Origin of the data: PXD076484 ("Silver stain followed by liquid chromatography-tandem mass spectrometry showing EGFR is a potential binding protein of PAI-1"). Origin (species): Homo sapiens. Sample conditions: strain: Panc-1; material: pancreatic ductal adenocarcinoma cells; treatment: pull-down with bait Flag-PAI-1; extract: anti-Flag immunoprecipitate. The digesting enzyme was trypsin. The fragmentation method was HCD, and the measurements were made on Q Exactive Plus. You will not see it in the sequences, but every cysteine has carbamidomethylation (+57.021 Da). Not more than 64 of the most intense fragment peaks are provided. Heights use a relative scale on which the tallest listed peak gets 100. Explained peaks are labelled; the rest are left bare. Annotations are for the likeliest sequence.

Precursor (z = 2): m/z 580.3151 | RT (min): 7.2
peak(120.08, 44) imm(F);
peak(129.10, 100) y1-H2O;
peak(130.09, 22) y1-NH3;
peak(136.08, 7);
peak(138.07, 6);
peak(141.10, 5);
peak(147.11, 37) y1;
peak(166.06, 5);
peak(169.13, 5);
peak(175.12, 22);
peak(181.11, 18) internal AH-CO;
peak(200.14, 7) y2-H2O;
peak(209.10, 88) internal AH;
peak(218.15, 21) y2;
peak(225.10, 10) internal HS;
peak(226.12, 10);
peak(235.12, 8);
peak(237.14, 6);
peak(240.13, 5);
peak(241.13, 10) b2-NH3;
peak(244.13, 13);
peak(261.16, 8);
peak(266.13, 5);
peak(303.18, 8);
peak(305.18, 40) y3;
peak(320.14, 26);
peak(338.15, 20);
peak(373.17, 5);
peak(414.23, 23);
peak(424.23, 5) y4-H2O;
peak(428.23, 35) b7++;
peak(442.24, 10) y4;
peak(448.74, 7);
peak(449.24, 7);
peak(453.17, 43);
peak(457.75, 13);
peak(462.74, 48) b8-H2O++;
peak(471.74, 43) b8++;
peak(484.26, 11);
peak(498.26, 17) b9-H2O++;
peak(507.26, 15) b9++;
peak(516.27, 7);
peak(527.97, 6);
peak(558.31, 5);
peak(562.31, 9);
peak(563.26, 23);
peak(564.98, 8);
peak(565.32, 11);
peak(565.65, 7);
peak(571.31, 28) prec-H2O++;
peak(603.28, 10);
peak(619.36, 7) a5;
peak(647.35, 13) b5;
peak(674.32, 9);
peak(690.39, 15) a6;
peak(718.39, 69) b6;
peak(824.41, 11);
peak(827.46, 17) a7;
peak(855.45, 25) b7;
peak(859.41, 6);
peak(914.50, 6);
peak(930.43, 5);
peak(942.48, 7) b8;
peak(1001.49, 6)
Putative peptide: TREFLAHSAK
Conf.: very high
Competing matches: none found
Formula: C51H82N16O15
Monoisotopic mass: 1158.6146 Da
Matched intensity: 65%
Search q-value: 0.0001
Protein match: THO complex subunit 3 (THOC3, Q96J01)